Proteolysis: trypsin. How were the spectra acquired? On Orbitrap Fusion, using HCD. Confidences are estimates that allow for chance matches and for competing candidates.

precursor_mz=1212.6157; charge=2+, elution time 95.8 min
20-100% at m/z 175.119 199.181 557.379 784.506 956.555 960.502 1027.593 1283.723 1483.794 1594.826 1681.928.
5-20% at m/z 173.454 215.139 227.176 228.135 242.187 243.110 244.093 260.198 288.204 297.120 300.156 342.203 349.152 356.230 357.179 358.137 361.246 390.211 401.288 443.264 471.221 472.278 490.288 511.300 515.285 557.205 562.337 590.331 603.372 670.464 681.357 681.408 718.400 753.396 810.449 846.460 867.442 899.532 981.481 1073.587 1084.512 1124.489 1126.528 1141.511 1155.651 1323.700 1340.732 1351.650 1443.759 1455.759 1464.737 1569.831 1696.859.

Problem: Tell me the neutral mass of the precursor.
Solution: Evaluating 2 × (m/z − 1.00728) gives 2423.217 Da.

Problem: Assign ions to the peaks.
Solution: 1283.723 [y11]; 960.502 [y8]; 361.246 [y3]; 603.372 [y5]; 1073.587 [y9]; 1141.511 [b9]; 490.288 [y4]; 471.221 [int(LNQD)]; 718.400 [y6]; 681.357 [int(PILNQD)]; 1351.650 [b11]; 349.152 [int(NSF)]; 753.396 [b6]; 260.198 [y2]; 358.137 [int(NQD)]; 562.337 [a5]; 981.481 [b8]; 846.460 [y7]; 357.179 [int(QDI)]; 590.331 [b5]; 1443.759 [y12]; 1464.737 [b12]; 242.187 [b2]; 356.230 [b3]; 1124.489 [b9-NH3]; 867.442 [b7]; 443.264 [b4]; 472.278 [y4-H2O]

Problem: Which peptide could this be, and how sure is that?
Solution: KLNSFYNNC(cam)PILNQDIETLK
Confidence: 99%
Other contenders: none

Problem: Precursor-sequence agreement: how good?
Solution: Expected m/z 1212.6150; deviation +0.6 ppm.

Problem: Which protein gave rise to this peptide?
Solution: Arginine--tRNA ligase (argS, Q8RG14), residues 522 to 541.

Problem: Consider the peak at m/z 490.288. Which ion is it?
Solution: Ion y4 is the peak at m/z 490.288: the last 4 residues (ETLK), charge 1+.